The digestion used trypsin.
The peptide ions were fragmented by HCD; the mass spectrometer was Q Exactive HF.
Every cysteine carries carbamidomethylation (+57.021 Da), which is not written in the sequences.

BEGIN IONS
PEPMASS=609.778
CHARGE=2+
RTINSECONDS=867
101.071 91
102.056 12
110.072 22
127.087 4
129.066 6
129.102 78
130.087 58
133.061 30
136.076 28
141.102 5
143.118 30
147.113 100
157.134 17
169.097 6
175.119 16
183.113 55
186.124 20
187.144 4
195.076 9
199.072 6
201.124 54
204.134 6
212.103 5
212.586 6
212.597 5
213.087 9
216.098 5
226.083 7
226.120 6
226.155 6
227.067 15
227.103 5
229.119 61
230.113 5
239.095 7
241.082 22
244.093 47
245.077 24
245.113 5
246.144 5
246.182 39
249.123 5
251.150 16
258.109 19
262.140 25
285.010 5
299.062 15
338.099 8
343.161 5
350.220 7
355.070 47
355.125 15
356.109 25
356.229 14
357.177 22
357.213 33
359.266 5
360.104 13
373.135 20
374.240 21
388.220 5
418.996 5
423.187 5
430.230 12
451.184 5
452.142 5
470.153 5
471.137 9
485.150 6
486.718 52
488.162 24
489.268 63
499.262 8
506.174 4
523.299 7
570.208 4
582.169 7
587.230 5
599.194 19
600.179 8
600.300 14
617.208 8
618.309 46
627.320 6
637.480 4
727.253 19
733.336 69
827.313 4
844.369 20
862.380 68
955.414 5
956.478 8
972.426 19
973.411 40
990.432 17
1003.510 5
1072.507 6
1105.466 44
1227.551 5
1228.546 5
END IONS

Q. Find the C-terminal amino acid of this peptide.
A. K, that is, lysine.

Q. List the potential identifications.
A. LDQEDEDQVK [confident, 99%]

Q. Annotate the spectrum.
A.
* 147.11 = y1
* 246.18 = y2
* 374.24 = y3
* 489.27 = y4
* 618.31 = y5
* 733.34 = y6
* 862.38 = y7
* 990.43 = y8
* 1105.47 = y9
* 229.12 = b2
* 357.18 = b3
* 129.10 = y1-H2O
* 130.09 = y1-NH3
* 356.23 = y3-H2O
* 357.21 = y3-NH3
* 600.30 = y5-H2O
* 844.37 = y7-H2O
* 972.43 = y8-H2O
* 973.41 = y8-NH3
* 486.72 = y8-H2O++
* 827.31 = b7-H2O
* 201.12 = a2
* 216.10 = DQ-CO internal
* 227.07 = ED-H2O internal
* 230.11 = QE-CO internal
* 244.09 = DQ internal
* 245.08 = ED internal
* 258.11 = QE internal
* 343.16 = DQV internal
* 355.13 = DQE-H2O internal
* 360.10 = DED internal
* 373.14 = DQE internal
* 488.16 = DQED internal
* 101.07 = imm. Q
* 102.06 = imm. E